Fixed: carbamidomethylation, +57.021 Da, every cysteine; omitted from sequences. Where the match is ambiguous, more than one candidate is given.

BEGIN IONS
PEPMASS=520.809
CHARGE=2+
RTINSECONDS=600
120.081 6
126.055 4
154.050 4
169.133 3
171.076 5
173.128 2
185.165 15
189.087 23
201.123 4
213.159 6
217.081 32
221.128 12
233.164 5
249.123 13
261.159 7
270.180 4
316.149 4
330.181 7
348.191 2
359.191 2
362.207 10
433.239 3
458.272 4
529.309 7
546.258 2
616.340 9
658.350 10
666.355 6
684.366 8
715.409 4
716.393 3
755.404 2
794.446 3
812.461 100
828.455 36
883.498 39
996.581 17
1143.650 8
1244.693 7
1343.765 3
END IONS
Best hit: LVGLEAPSVR - near certain
Mods: none
Molecular formula: C46H81N13O14
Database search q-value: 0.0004
Order taken from the database: L1-V2, P7-R10
Ion assignments: 458.272 is y4 | 529.309 is y5 | 658.350 is y6 | 828.455 is y8 | 213.159 is b2 | 270.180 is b3 | 185.165 is a2

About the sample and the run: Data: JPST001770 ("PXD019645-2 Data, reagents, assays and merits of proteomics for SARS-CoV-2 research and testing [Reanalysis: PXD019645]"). The digesting enzyme was trypsin. Data were collected on Orbitrap Fusion Lumos.